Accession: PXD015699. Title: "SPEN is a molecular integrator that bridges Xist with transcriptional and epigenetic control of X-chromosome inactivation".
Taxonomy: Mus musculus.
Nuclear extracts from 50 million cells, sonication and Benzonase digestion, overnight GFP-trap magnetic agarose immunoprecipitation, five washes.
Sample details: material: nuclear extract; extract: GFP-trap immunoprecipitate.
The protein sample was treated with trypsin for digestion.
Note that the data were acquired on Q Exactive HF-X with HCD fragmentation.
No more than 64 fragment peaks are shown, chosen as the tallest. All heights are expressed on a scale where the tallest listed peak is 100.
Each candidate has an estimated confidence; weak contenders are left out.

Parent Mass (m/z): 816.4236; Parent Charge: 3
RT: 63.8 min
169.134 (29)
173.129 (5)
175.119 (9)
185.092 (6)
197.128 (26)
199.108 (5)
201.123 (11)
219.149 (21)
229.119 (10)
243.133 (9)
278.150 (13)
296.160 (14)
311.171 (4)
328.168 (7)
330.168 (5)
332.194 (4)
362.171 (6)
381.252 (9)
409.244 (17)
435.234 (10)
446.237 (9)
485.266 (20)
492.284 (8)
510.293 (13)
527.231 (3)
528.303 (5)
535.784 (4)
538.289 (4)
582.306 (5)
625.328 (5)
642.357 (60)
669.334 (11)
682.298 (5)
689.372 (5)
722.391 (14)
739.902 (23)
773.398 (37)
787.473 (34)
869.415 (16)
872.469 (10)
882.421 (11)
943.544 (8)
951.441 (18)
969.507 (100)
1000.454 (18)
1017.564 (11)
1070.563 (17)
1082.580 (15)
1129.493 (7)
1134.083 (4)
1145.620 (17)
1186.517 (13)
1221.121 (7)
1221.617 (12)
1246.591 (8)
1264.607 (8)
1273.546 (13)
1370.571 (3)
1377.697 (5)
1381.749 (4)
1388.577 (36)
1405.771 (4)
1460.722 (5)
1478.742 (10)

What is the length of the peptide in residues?
The peptide is 24 residues long.

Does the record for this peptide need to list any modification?
No, none.

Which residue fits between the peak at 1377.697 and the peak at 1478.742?
The gap is 101.045, which matches threonine (T), residue mass 101.048.

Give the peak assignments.
y4: 332.194
y5: 446.237
y7: 642.357
y8: 773.398
y9: 872.469
y10: 969.507
y10(2+): 485.266
y11: 1070.563
y11(2+): 535.784
y14: 1381.749
y15(2+): 739.902
b6: 682.298
b8: 882.421
b12: 1264.607
b13: 1377.697
b14: 1478.742
y7-17: 625.328
b9-18: 951.441
b12-18: 1246.591
b14-18: 1460.722
internal-PV-28: 169.134
internal-SL-28: 173.129
internal-SP: 185.092
internal-PV: 197.128
internal-PT: 199.108
internal-SL: 201.123
internal-PPT-18: 278.150
internal-PPT: 296.160
internal-PVN: 311.171
internal-PVM: 328.168
internal-PPTL: 409.244
internal-PPTLT: 510.293

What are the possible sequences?
KESSYSSLSPPTLTPVMPVNAGGK
Assignment confidence: firm

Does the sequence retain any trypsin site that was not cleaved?
Missed sites: 1, after K1.

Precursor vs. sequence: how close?
Against the calculated m/z of 816.4211, the error is +3.1 ppm.